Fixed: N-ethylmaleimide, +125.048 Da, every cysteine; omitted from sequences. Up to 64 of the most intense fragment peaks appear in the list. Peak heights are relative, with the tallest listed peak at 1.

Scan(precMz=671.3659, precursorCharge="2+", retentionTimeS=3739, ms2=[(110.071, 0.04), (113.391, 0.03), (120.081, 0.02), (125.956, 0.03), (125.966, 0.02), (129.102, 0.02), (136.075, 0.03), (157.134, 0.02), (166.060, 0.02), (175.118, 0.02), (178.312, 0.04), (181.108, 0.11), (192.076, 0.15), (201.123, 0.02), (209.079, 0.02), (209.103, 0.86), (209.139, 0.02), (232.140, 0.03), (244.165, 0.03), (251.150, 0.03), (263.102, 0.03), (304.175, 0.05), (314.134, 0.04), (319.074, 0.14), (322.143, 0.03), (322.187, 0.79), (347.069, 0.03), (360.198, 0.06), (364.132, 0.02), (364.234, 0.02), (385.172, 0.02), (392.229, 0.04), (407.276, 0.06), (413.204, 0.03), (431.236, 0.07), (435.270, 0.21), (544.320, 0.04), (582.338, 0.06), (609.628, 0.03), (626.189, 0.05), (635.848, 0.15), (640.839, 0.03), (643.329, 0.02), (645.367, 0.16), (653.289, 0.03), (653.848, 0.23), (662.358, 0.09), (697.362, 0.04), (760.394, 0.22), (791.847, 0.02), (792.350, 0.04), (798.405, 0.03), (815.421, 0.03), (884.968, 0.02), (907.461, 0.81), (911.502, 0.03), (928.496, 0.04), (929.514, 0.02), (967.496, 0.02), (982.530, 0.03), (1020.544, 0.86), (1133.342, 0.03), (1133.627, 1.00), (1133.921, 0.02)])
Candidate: AHLIFDTLAGAGR
Confidence: very strong, 99%
Other candidates: n/a
Modified residues: none | Molecular formula: C60H96N18O17 | Precursor error: -2.1 ppm | Matched intensity: 81% | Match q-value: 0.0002 | Residues whose order the peaks leave open: G10-A11
Peak identities:
  110.071 imm. H
  120.081 imm. F
  175.118 y(1)
  181.108 a(2)
  209.103 b(2)
  232.140 y(2)
  251.150 internal-HL
  263.102 internal-FD
  304.175 b(3)-H2O
  322.187 b(3)
  360.198 y(4)
  364.234 internal-HLI
  407.276 a(4)
  431.236 y(5)
  435.270 b(4)
  544.320 y(6)
  582.338 b(5)
  635.848 y(12)++
  645.367 y(7)
  662.358 prec-H2O++
  697.362 b(6)
  760.394 y(8)
  798.405 b(7)
  907.461 y(9)
  911.502 b(8)
  982.530 b(9)
  1020.544 y(10)
  1133.627 y(11)

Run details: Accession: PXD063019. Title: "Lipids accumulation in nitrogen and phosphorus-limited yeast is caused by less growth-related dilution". The study's record names Yarrowia lipolytica and Rhodotorula toruloides. Experimental condition: strain: IFO0880; material: cells; method: label-free data-dependent acquisition, Orbitrap Fusion Lumos. Proteolysis was carried out with trypsin. Fragmentation was carried out by HCD.